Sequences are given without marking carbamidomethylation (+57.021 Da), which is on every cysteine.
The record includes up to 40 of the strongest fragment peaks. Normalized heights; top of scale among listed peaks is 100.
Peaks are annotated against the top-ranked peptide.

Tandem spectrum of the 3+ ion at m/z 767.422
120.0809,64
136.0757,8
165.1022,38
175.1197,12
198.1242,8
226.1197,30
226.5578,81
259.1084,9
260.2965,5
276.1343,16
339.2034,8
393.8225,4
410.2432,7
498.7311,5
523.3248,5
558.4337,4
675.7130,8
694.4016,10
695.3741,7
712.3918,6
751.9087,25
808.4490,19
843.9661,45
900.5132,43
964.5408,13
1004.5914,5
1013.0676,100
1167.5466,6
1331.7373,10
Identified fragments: 120.0809 (imm. F); 136.0757 (imm. Y); 175.1197 (y1); 198.1242 (int(QP-CO)); 226.1197 (int(QP)); 259.1084 (b2-NH3); 276.1343 (b2); 339.2034 (int(PQL)); 410.2432 (int(PQLA)); 523.3248 (int(PQLAI)); 675.7130 (y19 3+); 695.3741 (y13 2+); 751.9087 (y14 2+); 808.4490 (y15 2+); 843.9661 (y16 2+); 900.5132 (y17 2+); 964.5408 (y18 2+); 1013.0676 (y19 2+)
Assignment: FQPQLAIIQAGARPDSAVYVR
Confidence: high
Monoisotopic mass: 2299.2437 Da | Explained intensity: 71% | Bond coverage: 8 of 20 | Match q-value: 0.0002 | Source protein: C-1-tetrahydrofolate synthase, cytoplasmic (FOMPIDRAFT_1126251, S8DZW3) | Observed mass: 2299.244 Da | Order not fixed by the main ion series: F1-Q2, Q9-V20

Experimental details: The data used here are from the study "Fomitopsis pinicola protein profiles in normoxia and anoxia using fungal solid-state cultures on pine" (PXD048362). Sample organism: Fomitopsis pinicola. Digestion enzyme: trypsin. Instrument for these spectra: Orbitrap Exploris 480.